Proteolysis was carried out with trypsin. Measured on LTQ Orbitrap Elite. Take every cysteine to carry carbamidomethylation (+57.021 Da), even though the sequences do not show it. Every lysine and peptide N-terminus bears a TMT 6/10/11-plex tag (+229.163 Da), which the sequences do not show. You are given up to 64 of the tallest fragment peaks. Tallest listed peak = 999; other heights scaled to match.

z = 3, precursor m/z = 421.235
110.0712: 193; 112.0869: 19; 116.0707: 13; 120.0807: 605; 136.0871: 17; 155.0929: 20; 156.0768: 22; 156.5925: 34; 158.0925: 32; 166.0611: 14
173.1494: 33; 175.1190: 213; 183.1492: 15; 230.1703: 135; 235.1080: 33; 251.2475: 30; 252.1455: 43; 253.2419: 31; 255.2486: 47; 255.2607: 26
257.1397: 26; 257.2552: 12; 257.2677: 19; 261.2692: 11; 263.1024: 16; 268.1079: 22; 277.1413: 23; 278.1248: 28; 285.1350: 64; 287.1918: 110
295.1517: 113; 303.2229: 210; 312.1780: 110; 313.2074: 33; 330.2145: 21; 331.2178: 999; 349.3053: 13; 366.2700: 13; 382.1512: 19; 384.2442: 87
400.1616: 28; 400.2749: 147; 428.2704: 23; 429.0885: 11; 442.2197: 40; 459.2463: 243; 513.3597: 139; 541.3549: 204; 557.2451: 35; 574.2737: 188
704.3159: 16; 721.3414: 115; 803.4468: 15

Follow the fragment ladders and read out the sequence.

The precursor at m/z 421.235, charge 3+, has a neutral mass of 1260.683 Da.

y-ion ladder, read starting at the C-terminus, from H2O plus a proton (19.018):
y1 175.1190: +156.1012 = R
y2 312.1780: +137.0590 = H
y3 459.2463: +147.0683 = F
y4 574.2737: +115.0274 = D
y5 721.3414: +147.0677 = F
What remains between the final y ion and the whole peptide (MH+)? 540.35 = a gap, not read here

b-ion series, N-terminus onward, starting at 1.007 (a proton):
b1 331.2178: +330.2105 = T with the terminal +229.16
b2 428.2704: +97.0526 = P
b3 541.3549: +113.0845 = L/I
b5 803.4468: +262.0919 = a gap (could be D + F, or M + M, in either order)
Gap from the last b ion to MH+ - H2O: 440.23 = a gap, not read here

Match: TPLFDFHR, calculated mass 1260.682 Da. These steps cannot tell L from I.

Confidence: 99%
Assignments: y1 at 175.1190, y2 at 312.1780, y2++ at 156.5925, y3 at 459.2463, y4 at 574.2737, y5 at 721.3414, b1 at 331.2178, b2 at 428.2704, b3 at 541.3549, b5 at 803.4468, y1-NH3 at 158.0925, y2-NH3 at 295.1517, y3-NH3 at 442.2197, y4-NH3 at 557.2451, y5-NH3 at 704.3159, a1 at 303.2229, a2 at 400.2749, a3 at 513.3597, int. FD-CO at 235.1080, int. FH-CO at 257.1397, int. FD at 263.1024, int. FH at 285.1350, int. DFH at 400.1616, H immonium at 110.0712, R-NH3 immonium at 112.0869, F immonium at 120.0807, intact tag at 230.1703